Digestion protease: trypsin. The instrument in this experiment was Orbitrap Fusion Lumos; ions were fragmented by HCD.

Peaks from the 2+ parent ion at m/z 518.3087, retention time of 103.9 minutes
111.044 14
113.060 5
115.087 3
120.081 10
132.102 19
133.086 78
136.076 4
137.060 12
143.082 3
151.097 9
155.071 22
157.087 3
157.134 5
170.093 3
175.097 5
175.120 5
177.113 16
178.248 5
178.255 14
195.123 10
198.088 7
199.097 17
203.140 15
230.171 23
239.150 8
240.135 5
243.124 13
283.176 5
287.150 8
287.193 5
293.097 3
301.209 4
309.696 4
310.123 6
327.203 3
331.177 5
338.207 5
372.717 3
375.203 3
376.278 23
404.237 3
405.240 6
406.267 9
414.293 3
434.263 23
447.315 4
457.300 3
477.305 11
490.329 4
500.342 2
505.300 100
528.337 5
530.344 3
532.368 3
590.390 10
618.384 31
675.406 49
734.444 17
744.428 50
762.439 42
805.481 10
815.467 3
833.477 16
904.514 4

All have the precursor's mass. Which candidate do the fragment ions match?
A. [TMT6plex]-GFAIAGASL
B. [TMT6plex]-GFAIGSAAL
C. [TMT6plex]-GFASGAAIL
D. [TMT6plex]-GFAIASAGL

B, that is, [TMT6plex]-GFAIGSAAL.

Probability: 99%
Peak annotations: 115.09 [internal AA-28], 120.08 [F immonium], 132.10 [y1], 143.08 [internal AA], 203.14 [y2], 230.17 [tag ion], 287.19 [b1], 406.27 [a2], 434.26 [b2], 477.31 [a3], 505.30 [b3], 590.39 [a4], 618.38 [b4], 675.41 [b5], 734.44 [a6], 744.43 [b6-18], 762.44 [b6], 805.48 [a7], 815.47 [b7-18], 833.48 [b7], 904.51 [b8]